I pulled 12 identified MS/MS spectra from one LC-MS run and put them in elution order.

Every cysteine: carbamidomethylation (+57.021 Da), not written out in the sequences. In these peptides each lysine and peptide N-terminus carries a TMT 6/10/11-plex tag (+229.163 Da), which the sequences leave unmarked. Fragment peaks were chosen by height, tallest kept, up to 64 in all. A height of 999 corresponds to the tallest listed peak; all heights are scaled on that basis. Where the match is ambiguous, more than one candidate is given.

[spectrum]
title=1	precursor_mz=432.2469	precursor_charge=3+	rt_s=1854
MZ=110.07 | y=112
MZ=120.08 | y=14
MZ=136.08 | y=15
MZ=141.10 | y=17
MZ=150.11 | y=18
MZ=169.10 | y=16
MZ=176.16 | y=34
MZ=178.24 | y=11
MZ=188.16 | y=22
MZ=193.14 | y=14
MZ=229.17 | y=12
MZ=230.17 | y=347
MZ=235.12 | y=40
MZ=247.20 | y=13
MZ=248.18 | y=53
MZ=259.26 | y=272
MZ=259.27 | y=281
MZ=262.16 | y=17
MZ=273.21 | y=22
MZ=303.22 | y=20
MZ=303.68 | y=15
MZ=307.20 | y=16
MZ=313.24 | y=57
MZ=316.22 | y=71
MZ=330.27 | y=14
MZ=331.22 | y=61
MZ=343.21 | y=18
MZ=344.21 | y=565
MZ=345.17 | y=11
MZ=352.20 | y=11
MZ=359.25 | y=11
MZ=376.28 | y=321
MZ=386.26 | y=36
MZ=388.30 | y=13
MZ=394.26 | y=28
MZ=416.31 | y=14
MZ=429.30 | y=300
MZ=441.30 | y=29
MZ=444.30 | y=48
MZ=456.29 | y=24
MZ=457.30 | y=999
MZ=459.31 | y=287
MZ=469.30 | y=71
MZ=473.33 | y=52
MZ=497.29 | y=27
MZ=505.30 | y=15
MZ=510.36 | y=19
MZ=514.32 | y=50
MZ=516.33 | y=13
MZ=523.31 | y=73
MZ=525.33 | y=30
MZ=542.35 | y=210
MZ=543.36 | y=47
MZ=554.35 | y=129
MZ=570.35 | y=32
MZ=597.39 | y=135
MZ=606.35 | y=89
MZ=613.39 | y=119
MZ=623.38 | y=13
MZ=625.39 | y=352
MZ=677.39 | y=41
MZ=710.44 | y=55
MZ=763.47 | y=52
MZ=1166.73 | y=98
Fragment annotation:
141.10: internal PA-CO
169.10: internal PA
230.17: whole tag
262.16: y2++
316.22: a1
344.21: b1
359.25: y1-NH3
376.28: y1
429.30: a2
457.30: b2
459.31: y2-CH4SO
505.30: y2-H2O
523.31: y2
554.35: b3
597.39: a4
606.35: y3-CH4SO
625.39: b4
677.39: y4-CH4SO
Interpretation: NLPAM(+15.99)M(+15.99)K [0.99]
Elemental formula: C50[13C]8H101N11[15N]2O15S2
Bond coverage: 6 of 6
From protein: Uncharacterized protein YqfQ (yqfQ, P54474)
Stretches of unproven order: none

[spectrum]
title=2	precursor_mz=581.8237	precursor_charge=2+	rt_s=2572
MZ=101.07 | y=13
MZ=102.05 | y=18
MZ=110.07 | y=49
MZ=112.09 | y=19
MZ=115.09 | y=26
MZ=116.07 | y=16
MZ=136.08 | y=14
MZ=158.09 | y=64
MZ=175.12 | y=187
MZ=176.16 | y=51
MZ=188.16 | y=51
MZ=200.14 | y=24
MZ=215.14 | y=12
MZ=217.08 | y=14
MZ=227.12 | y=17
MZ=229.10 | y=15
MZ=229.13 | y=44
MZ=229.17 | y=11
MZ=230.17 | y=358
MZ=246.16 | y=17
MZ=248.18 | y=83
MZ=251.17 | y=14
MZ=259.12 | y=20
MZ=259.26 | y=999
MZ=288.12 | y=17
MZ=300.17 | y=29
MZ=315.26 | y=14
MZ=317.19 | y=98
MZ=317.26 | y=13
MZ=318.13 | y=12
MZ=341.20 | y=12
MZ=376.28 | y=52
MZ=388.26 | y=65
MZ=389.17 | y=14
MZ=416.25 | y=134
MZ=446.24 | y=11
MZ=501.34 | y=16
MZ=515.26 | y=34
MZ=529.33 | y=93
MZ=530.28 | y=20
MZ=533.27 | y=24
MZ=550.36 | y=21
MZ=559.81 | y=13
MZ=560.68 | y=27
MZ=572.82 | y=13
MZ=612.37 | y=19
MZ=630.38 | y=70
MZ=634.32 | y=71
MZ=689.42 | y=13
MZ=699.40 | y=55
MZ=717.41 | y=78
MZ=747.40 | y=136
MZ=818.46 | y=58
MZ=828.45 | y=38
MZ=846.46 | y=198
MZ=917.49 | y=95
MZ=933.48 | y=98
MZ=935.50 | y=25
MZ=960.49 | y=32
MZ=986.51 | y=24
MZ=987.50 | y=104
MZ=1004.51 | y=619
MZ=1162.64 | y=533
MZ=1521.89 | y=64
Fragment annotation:
102.05: imm E
112.09: imm R-NH3
158.09: y1-NH3
175.12: y1
229.13: y2-NH3
230.17: whole tag
246.16: y2
288.12: internal SEA
300.17: y3-NH3
317.19: y3
318.13: internal TSE
388.26: a1
389.17: internal TSEA
416.25: b1
446.24: y4
501.34: a2
515.26: y5-H2O
529.33: b2
533.27: y5
572.82: precursor-H2O++
612.37: b3-H2O
630.38: b3
634.32: y6
689.42: a4
699.40: b4-H2O
717.41: b4
747.40: y7
818.46: a5
828.45: b5-H2O
846.46: b5
917.49: b6
1162.64: precursor
Interpretation: WITSEAAR [0.99]
Elemental formula: C49[13C]4H84N13[15N]O15
Bond coverage: 7 of 7
From protein: Riboflavin biosynthesis protein RibD (ribD, P17618)
Stretches of unproven order: none

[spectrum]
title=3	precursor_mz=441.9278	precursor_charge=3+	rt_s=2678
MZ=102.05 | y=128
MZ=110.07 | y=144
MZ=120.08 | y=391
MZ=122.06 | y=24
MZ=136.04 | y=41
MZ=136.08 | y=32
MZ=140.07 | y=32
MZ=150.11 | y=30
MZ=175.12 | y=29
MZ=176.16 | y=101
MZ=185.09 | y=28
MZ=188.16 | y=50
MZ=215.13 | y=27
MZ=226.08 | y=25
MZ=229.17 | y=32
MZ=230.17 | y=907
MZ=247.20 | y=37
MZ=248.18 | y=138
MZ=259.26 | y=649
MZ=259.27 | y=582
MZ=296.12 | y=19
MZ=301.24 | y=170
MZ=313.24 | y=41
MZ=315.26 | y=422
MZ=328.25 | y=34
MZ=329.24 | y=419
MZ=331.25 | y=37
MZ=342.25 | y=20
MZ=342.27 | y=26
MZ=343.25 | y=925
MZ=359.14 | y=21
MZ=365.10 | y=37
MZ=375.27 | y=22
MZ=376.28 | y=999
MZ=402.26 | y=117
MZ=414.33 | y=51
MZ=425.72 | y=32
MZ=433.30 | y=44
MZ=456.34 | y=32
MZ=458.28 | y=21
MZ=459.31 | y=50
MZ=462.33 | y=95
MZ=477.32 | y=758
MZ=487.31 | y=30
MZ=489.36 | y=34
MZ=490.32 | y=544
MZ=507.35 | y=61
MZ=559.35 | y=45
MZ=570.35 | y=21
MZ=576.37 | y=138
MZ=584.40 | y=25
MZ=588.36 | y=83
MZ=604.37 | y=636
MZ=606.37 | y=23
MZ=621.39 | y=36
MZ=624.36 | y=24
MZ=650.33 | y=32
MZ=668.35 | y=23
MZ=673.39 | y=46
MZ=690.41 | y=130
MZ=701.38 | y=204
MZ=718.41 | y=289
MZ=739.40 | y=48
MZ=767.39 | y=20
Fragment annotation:
102.05: imm E
120.08: imm F
230.17: whole tag
315.26: a1
343.25: b1
376.28: y1
459.31: y2-H2O
462.33: a2
477.32: y2
490.32: b2
576.37: a3
588.36: y3-H2O
604.37: b3
606.37: y3
690.41: a4
701.38: b4-NH3
718.41: b4
Interpretation: IFNNETK [0.99]
Elemental formula: C54[13C]8H100N12[15N]2O17
Bond coverage: 6 of 6
From protein: Putative tRNA-binding protein YtpR (ytpR, O34943)
Stretches of unproven order: none

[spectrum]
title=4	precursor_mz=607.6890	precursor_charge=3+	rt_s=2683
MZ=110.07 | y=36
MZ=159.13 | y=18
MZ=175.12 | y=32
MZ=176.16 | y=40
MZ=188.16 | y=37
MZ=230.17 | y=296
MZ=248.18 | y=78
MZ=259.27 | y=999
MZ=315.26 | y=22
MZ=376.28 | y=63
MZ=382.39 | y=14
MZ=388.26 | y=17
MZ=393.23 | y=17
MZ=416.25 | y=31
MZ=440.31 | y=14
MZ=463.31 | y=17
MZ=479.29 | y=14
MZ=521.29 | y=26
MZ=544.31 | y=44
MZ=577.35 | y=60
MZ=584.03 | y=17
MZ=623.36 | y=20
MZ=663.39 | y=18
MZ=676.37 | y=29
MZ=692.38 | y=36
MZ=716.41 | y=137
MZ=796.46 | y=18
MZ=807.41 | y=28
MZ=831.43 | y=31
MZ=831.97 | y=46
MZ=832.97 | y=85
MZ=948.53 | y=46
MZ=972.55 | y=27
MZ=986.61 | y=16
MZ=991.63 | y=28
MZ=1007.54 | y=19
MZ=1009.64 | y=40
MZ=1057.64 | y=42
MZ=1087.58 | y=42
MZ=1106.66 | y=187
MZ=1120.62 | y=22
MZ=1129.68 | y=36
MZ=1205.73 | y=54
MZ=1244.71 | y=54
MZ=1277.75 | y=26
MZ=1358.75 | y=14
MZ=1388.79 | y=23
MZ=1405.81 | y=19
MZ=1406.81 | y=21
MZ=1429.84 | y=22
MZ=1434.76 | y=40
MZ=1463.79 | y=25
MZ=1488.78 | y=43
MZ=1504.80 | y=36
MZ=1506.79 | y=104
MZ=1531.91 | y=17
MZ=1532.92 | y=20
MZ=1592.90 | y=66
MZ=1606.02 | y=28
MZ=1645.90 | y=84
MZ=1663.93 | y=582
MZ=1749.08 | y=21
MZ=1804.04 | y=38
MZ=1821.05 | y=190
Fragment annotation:
230.17: whole tag
376.28: y1
388.26: a1
416.25: b1
463.31: y2
544.31: b2
577.35: y3
692.38: y4
807.41: y5
1129.68: b5
1244.71: b6
1277.75: y7
1358.75: b7
1388.79: y8-NH3
1405.81: y8
1406.81: y8 isotope
1821.05: precursor
Interpretation: WQIKDDNSK [0.90]
Elemental formula: C73[13C]12H136N17[15N]3O23
Bond coverage: 7 of 8
From protein: Magnesium transport protein CorA (corA, P40948)
Stretches of unproven order: I3-K4

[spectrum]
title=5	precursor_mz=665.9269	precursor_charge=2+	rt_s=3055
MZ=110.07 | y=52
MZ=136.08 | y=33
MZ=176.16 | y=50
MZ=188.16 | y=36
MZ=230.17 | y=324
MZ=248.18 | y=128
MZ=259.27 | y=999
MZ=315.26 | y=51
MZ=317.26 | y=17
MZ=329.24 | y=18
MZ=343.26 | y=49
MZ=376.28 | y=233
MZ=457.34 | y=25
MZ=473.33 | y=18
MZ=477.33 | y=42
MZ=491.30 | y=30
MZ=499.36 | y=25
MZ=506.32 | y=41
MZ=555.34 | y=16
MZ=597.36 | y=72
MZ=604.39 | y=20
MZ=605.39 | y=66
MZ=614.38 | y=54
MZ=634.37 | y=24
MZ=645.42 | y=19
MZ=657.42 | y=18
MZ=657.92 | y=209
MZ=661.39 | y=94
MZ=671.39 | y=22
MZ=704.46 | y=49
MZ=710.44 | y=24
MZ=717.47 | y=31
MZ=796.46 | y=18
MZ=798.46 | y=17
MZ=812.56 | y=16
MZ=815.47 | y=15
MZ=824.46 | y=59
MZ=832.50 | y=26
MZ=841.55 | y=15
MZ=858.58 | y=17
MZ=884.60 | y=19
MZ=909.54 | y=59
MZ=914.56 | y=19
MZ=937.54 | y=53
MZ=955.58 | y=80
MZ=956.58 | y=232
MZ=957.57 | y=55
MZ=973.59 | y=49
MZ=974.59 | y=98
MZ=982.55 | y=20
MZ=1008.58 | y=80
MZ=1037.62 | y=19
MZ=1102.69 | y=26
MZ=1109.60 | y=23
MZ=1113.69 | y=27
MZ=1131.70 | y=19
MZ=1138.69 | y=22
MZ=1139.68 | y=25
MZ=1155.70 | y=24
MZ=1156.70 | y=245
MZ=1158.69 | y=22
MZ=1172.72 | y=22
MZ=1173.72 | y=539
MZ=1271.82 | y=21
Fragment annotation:
230.17: whole tag
315.26: a1
343.26: b1
376.28: y1
491.30: y2
499.36: b2
597.36: b3-NH3
604.39: y3
614.38: b3
710.44: b4-NH3
717.47: y4
815.47: y5-NH3
832.50: y5
955.58: b6
Interpretation: IRDIIDK [0.85]; alternatively something else [0.15]
Elemental formula: C54[13C]8H109N13[15N]2O16
Bond coverage: 6 of 6
Stretches of unproven order: none

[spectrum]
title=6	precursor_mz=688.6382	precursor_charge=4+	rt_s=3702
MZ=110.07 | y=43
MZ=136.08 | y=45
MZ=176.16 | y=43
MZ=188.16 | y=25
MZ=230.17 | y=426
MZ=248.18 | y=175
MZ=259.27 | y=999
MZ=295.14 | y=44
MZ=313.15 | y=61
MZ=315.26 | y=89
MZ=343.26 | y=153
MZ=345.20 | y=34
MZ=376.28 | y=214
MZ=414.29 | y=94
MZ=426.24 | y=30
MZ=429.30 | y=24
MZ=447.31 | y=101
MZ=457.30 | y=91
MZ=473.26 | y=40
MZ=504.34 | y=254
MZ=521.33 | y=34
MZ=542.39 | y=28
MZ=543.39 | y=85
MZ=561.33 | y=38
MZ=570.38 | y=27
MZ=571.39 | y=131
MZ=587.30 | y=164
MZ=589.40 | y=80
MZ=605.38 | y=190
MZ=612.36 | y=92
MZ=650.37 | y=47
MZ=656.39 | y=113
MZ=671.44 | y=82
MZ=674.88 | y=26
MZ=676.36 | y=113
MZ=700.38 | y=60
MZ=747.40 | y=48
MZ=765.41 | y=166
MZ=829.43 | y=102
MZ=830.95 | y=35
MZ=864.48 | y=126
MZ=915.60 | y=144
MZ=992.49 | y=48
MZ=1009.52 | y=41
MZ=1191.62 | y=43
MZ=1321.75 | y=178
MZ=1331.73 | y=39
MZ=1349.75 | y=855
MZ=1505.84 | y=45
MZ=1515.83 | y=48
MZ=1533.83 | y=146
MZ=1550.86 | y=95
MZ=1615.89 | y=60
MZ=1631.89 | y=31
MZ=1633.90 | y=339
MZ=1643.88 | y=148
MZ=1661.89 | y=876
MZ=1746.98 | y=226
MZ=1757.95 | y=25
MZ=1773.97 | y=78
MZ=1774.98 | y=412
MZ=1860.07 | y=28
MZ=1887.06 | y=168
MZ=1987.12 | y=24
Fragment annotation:
136.08: imm Y
230.17: whole tag
295.14: internal PSQ-H2O
313.15: internal PSQ
345.20: b1
376.28: y1
426.24: internal PSQI
429.30: y2-H2O
447.31: y2
473.26: b2
504.34: y3
521.33: internal YK
587.30: b3
605.38: y4
650.37: internal EYK
700.38: b4
747.40: y5-H2O
765.41: y5
829.43: b5
864.48: y6
992.49: b6
1321.75: a7
1349.75: b7
1505.84: a9
1515.83: b9-H2O
1533.83: b9
1633.90: a10
1643.88: b10-H2O
1661.89: b10
1746.98: a11
1757.95: b11-NH3
1774.98: b11
1987.12: b13
Interpretation: DQNIEYKPSQIIVCTGAK [0.99]
Elemental formula: C113[13C]12H206N27[15N]3O36S
Bond coverage: 16 of 17
From protein: Aspartate aminotransferase (aspB, P53001)
Stretches of unproven order: P8-S9

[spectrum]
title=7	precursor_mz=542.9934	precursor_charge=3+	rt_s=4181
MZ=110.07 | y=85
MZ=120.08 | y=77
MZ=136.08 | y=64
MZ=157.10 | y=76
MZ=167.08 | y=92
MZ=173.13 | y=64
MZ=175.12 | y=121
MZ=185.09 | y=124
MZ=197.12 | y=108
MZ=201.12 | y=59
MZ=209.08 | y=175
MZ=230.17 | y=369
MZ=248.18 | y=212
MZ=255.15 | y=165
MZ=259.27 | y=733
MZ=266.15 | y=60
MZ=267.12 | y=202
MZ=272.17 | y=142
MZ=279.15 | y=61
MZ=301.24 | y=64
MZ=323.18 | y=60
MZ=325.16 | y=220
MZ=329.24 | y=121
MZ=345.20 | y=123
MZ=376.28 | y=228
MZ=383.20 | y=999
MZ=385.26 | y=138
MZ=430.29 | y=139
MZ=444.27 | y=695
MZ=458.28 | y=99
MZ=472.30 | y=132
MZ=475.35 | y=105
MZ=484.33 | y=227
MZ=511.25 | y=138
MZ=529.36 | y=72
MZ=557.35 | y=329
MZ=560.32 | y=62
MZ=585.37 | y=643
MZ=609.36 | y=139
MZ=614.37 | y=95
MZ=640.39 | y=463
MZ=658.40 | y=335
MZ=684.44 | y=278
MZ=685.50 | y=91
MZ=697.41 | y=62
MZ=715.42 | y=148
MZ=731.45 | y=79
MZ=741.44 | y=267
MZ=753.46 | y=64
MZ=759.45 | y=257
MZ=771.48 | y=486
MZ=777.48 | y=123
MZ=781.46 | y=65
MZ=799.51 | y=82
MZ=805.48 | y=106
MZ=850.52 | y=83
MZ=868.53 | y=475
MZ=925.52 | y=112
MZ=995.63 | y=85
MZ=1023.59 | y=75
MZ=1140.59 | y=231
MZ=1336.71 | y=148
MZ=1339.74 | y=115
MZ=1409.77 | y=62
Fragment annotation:
157.10: internal PS-CO
167.08: internal PS-H2O
173.13: internal VT-CO
175.12: y1
185.09: internal PS
201.12: internal VT
230.17: whole tag
255.15: y2-NH3
272.17: y2
301.24: a1
329.24: b1
385.26: y3
444.27: b2
484.33: y4
529.36: a3
557.35: b3
585.37: y5
640.39: b4-H2O
658.40: b4
684.44: y6
731.45: a5
741.44: b5-H2O
753.46: y7-H2O
759.45: b5
771.48: y7
850.52: y8-H2O
868.53: y8
925.52: b7-H2O
Interpretation: VDITTPSVTVIPR [0.99]
Elemental formula: C70[13C]4H128N17[15N]O22
Bond coverage: 12 of 12
From protein: Flagellar motor switch phosphatase FliY (fliY, P24073)
Stretches of unproven order: none

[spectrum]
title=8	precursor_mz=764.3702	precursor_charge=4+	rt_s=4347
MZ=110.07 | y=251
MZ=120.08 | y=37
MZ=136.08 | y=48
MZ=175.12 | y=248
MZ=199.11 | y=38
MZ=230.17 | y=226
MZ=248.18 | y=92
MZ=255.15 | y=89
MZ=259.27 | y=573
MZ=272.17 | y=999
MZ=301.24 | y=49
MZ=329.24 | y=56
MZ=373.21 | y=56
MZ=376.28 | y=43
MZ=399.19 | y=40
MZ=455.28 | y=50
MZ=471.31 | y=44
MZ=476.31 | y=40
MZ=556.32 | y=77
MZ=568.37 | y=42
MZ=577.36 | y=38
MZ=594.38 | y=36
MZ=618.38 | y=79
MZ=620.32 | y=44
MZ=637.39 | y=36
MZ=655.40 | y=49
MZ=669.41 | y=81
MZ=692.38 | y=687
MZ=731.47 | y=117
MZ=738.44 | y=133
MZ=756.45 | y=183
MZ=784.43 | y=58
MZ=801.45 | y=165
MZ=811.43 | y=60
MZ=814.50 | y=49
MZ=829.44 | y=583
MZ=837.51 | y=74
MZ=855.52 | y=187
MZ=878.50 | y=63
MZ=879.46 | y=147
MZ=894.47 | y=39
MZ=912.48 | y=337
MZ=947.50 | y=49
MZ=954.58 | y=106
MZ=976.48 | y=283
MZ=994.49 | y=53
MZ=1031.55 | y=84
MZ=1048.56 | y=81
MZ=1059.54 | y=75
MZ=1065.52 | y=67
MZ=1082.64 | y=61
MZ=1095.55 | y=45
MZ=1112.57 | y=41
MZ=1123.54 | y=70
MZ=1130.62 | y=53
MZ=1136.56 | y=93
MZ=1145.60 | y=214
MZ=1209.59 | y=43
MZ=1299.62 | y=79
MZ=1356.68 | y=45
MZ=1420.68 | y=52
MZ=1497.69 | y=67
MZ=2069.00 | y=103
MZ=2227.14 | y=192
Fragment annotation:
110.07: imm H
120.08: imm F
136.08: imm Y
175.12: y1
230.17: whole tag
255.15: y2-NH3
272.17: y2
301.24: a1
329.24: b1
476.31: b2
577.36: b3
692.38: b4
801.45: a5
811.43: b5-H2O
829.44: b5
912.48: b6-CH4SO
976.48: b6
1059.54: b7-CH4SO
1095.55: a7
1123.54: b7
1420.68: b10-CH4SO
Interpretation: VFTDHM(+15.99)FVM(+15.99)DYAADKGWYDPR [0.90]
Elemental formula: C134[13C]8H202N30[15N]2O39S2
Bond coverage: 9 of 20
From protein: Branched-chain-amino-acid aminotransferase 2 (ilvK, P39576)
Stretches of unproven order: V8-D19

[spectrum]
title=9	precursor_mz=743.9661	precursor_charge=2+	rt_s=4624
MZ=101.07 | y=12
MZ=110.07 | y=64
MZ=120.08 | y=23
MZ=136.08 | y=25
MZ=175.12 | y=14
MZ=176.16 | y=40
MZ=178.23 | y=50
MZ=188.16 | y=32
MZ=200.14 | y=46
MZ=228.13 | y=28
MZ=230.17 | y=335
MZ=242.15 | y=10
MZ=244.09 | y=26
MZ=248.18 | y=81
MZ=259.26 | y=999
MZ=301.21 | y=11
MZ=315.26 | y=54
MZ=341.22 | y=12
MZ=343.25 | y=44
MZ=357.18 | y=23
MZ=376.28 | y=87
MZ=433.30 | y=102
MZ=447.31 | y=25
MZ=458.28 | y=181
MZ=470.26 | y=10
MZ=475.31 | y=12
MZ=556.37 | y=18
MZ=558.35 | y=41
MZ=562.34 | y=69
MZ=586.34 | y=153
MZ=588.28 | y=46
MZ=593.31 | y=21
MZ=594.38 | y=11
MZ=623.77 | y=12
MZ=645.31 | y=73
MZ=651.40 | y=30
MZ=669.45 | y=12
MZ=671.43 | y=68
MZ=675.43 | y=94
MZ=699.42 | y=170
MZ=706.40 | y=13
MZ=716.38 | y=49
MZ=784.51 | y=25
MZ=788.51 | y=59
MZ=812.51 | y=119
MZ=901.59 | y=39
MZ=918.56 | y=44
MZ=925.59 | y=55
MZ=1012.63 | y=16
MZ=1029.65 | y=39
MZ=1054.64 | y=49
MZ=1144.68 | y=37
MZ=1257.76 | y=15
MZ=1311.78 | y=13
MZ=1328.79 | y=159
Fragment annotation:
101.07: imm Q
230.17: whole tag
315.26: a1
343.25: b1
357.18: internal DQL
376.28: y1
433.30: y2
458.28: b2
470.26: internal DQLI
558.35: a3
562.34: y3
586.34: b3
671.43: a4
675.43: y4
699.42: b4
784.51: a5
788.51: y5
812.51: b5
901.59: y6
925.59: b6
1012.63: y7-NH3
1029.65: y7
1054.64: b7
1144.68: y8
Interpretation: IDQLILEGK [0.99]
Elemental formula: C62[13C]8H121N13[15N]2O19
Bond coverage: 8 of 8
From protein: UPF0053 protein YrkA (yrkA, P54428)
Stretches of unproven order: none

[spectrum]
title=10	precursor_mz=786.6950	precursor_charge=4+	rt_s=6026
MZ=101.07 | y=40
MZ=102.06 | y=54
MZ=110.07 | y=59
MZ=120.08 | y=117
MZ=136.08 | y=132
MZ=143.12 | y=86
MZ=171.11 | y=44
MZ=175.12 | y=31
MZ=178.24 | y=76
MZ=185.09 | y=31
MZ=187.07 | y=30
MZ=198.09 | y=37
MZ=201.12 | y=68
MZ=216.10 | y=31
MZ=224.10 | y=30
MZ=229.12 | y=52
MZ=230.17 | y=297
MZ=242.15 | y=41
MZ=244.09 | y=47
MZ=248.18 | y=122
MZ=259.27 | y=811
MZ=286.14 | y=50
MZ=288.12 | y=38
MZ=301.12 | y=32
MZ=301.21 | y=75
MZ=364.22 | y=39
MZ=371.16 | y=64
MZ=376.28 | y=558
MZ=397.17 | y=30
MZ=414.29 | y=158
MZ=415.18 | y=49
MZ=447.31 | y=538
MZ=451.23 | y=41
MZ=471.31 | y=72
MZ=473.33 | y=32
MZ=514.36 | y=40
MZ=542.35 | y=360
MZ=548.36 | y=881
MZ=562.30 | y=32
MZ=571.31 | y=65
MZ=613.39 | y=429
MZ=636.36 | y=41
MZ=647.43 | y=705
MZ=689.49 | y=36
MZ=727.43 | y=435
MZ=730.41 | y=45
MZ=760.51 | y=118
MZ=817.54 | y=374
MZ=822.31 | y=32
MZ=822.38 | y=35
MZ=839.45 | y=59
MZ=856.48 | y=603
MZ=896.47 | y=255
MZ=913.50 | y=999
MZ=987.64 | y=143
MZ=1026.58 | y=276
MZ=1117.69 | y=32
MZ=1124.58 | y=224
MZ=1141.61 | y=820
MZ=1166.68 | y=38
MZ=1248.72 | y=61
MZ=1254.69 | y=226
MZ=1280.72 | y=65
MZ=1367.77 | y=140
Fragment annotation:
101.07: imm Q
102.06: imm E
143.12: internal IG-CO
171.11: internal IG
187.07: internal EG
198.09: internal QS-H2O
201.12: internal VT
216.10: internal QS
229.12: internal ID
230.17: whole tag
242.15: internal LQ
244.09: internal NE
286.14: internal GID
288.12: internal TEG
301.12: internal NEG
301.21: b1
376.28: y1
414.29: b2
415.18: internal EGID
447.31: y2
471.31: b3
514.36: a4
542.35: b4
548.36: y3
613.39: b5
647.43: y4
727.43: b6
760.51: y5
817.54: y6
839.45: b7-NH3
856.48: b7
896.47: b8-NH3
913.50: b8
987.64: y8
1026.58: b9
1124.58: b10-NH3
1141.61: b10
1254.69: b11
1367.77: b12
Interpretation: AIGAANEGIDLLQSSVGTTEGLGIVTAK [0.99]
Elemental formula: C131[13C]8H237N33[15N]2O46
Bond coverage: 19 of 27
From protein: Catalase-2 (katE, P42234)
Stretches of unproven order: Q13-E20, G21-L22

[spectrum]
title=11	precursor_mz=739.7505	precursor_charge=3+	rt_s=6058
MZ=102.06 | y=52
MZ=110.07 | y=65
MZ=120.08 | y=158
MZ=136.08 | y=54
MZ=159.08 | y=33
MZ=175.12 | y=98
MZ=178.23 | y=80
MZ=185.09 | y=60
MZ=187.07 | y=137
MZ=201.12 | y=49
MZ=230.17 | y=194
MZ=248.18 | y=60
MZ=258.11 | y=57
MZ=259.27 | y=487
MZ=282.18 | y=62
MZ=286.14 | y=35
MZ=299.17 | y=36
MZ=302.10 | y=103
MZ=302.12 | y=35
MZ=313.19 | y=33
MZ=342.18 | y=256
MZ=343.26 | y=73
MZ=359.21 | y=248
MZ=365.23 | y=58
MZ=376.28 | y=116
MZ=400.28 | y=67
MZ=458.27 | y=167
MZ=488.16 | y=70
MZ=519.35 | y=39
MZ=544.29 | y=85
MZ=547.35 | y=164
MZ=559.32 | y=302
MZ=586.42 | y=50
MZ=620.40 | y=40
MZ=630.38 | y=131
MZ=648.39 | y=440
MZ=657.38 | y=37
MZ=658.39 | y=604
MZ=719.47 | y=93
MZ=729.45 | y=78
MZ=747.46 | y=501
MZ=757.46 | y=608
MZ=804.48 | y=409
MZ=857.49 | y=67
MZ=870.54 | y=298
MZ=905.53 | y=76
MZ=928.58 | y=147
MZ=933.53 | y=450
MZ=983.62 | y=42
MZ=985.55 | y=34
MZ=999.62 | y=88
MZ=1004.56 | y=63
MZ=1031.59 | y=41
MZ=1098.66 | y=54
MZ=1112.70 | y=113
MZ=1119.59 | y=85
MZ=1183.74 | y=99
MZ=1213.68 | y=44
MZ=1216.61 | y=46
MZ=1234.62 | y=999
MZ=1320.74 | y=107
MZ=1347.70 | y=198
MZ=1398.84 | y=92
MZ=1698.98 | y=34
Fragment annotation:
102.06: imm E
120.08: imm F
159.08: internal GE-CO
175.12: y1
185.09: internal PS
187.07: internal GE
201.12: internal TV
230.17: whole tag
258.11: internal GEA
286.14: internal VGE
302.10: internal ADD
342.18: y3-NH3
343.26: b1
359.21: y3
400.28: b2
458.27: y4
519.35: a3
547.35: b3
559.32: y5
620.40: a4
630.38: b4-H2O
648.39: b4
658.39: y6
719.47: a5
729.45: b5-H2O
747.46: b5
757.46: y7
804.48: b6
870.54: y8
905.53: a7
933.53: b7
983.62: y9
1004.56: b8
1098.66: y10
1119.59: b9
1213.68: y11
1216.61: b10-H2O
1234.62: b10
1347.70: b11
Interpretation: LGFTVGEADDLLVVTVPSR [0.99]
Elemental formula: C97[13C]4H166N23[15N]O31
Bond coverage: 17 of 18
From protein: Phenylalanine--tRNA ligase beta subunit (pheT, P17922)
Stretches of unproven order: P17-S18
Looks chimeric with: GQELTVQEASPESFEGVNIALFSAGGSVSQALAPEAVKR (6+), giving b3 544.29, b4 657.38, b6 857.49, y6 928.58, b7 985.55, y7 999.62, y8 1112.70, y9 1183.74, y11 1398.84, y15 1698.98

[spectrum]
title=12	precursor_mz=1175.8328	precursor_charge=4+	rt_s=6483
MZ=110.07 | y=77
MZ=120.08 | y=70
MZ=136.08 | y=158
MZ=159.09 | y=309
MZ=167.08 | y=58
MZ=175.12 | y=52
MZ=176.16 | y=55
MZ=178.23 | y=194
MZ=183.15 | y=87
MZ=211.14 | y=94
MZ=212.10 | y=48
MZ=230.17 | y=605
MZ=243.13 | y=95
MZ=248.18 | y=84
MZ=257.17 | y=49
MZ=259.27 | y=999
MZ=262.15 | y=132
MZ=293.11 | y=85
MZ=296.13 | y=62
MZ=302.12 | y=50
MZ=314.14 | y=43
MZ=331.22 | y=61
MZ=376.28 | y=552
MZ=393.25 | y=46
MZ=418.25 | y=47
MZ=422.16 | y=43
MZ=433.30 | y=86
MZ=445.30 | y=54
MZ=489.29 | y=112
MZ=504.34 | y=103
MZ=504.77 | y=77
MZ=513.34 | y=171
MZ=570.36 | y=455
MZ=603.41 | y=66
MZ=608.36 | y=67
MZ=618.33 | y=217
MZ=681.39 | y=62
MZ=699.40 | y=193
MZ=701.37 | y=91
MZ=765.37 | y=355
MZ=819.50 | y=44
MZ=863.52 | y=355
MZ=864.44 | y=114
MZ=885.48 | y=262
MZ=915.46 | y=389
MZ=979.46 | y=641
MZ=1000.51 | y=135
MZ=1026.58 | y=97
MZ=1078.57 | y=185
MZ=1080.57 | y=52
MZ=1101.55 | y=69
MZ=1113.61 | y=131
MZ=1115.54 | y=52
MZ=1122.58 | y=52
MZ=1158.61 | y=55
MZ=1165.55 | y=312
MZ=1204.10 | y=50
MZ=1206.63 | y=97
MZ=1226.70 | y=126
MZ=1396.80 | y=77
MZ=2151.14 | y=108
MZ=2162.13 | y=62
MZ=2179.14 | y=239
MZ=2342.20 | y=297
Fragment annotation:
110.07: imm H
136.08: imm Y
159.09: imm W
230.17: whole tag
257.17: y2++
331.22: b1
376.28: y1
418.25: b2
422.16: internal YEE
489.29: b3
513.34: y2
570.36: y3
608.36: internal SKY
618.33: b4
681.39: y4-H2O
699.40: y4
701.37: b5-CH4SO
765.37: b5
864.44: b6
885.48: y5
1000.51: y6
Interpretation: TSAEM(+15.99)VNWYEELVSKYPIISIEDGLDENDWEGHK [0.90]
Elemental formula: C202[13C]12H322N45[15N]3O68S
Bond coverage: 12 of 33
From protein: Enolase (eno, A0A0D1KBI9)
Stretches of unproven order: N7-N28

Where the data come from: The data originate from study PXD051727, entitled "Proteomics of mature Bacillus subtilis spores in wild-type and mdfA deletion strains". This sample is of Bacillus subtilis PY79 origin. Recorded for this sample: strain: PY79; material: mature spores; extract: high pH reversed-phase peptide fraction; fraction: 5. Proteolysis was carried out with trypsin. Acquisition was done on Orbitrap Fusion.